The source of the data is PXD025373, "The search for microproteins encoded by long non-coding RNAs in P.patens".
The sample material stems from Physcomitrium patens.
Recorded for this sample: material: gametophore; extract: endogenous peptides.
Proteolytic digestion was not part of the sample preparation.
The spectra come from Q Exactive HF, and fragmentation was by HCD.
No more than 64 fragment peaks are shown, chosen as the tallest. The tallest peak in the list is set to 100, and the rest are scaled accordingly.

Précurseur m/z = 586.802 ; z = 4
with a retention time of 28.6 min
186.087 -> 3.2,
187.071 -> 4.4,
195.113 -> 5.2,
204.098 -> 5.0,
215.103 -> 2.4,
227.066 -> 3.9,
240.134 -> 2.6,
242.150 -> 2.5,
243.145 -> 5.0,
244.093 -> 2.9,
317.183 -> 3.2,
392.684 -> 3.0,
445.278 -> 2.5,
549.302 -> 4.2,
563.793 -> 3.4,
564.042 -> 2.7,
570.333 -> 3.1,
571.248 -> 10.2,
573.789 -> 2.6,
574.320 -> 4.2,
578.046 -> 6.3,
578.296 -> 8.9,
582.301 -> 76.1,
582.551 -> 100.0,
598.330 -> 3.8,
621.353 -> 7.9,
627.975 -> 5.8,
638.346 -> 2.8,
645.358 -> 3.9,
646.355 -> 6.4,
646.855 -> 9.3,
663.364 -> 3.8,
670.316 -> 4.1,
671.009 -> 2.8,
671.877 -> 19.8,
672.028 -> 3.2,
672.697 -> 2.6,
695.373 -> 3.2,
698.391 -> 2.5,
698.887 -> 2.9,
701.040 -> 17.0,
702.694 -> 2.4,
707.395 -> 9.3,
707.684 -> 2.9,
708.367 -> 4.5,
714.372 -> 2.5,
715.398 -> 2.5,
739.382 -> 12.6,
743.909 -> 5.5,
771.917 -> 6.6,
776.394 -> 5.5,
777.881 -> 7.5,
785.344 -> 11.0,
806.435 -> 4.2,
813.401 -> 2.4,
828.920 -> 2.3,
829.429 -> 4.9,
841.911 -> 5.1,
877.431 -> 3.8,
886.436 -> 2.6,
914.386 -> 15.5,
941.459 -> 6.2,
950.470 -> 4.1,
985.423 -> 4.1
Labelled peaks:
| m/z | ion |
|---|---|
| 204.098 | y2 |
| 317.183 | y3 |
| 445.278 | y4 |
| 574.320 | y5 |
| 645.358 | y6 |
| 621.353 | y12 2+ |
| 671.877 | y13 2+ |
| 707.395 | y14 2+ |
| 771.917 | y15 2+ |
| 829.429 | y16 2+ |
| 638.346 | y18 3+ |
| 672.028 | y19 3+ |
| 701.040 | y20 3+ |
| 739.382 | y21 3+ |
| 244.093 | b2 |
| 950.470 | b18 2+ |
| 714.372 | b20 3+ |
| 186.087 | y2-H2O |
| 187.071 | y2-NH3 |
| 663.364 | y13-NH3 2+ |
| 698.391 | y14-H2O 2+ |
| 698.887 | y14-NH3 2+ |
| 227.066 | b2-NH3 |
| 571.248 | b5-NH3 |
| 670.316 | b6-NH3 |
| 785.344 | b7-NH3 |
| 392.684 | b7-H2O 2+ |
| 914.386 | b8-NH3 |
| 985.423 | b9-NH3 |
| 777.881 | b14-NH3 2+ |
| 813.401 | b15-NH3 2+ |
| 841.911 | b16-NH3 2+ |
| 877.431 | b17-NH3 2+ |
| 941.459 | b18-H2O 2+ |
| 582.301 | precursor-H2O 4+ |
| 582.551 | precursor-NH3 4+ |
| 215.103 | int VD |
| 242.150 | int LQ |
Proposed sequence: QDSTRVDEATVRVNAGAEKLQG [confident, 99%]
Formula: C95H162N32O37 | Bonds covered: 14 of 21 | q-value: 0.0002 | Protein match: Uncharacterized protein (LOC112291085, A9RXR2) | Observed mass: 2343.179 Da | Stretches of unproven order: R5-V6, V11-G16, Q21-G22